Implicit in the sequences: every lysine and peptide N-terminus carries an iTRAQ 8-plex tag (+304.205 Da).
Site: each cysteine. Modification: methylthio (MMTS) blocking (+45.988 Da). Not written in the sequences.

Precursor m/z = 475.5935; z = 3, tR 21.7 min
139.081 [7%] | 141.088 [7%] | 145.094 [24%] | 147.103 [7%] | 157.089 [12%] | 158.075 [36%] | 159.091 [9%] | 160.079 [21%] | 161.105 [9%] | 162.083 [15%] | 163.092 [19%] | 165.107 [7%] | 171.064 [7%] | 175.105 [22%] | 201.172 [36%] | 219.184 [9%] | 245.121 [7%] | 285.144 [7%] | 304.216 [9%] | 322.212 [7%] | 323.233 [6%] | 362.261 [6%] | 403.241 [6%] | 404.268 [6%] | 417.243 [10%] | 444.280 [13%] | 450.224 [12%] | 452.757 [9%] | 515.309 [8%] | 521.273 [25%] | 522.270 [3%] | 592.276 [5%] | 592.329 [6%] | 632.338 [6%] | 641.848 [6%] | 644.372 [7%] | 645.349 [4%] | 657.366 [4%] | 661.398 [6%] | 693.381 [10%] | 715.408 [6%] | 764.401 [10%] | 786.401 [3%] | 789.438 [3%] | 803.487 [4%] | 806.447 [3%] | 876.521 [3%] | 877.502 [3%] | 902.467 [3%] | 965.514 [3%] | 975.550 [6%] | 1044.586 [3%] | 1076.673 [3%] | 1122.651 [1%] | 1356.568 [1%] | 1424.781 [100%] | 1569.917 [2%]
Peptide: RAEATAASTSR (probable, 90%)
PTMs: only the fixed ones; Elemental formula: C50[13C]7H101N20[15N]O21; Intensity explained: 34%; Protein match: Synaptosomal-associated protein 29 (SNAP29, O95721); Location: 52-62; Organism: Homo sapiens
Ions assigned: 245.121 [y2-NH3]; 417.243 [b5++]; 450.224 [y4]; 452.757 [b6++]; 521.273 [y5]; 644.372 [b3-NH3]; 661.398 [b3]; 715.408 [b4-NH3]; 764.401 [y8]; 975.550 [b7]; 1044.586 [b8-H2O]; 1424.781 [prec]

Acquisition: Derived from Homo sapiens. Sample details: strain: Calu-3; material: cells. Proteins were cut into peptides with trypsin. Acquisition was done on TripleTOF 5600.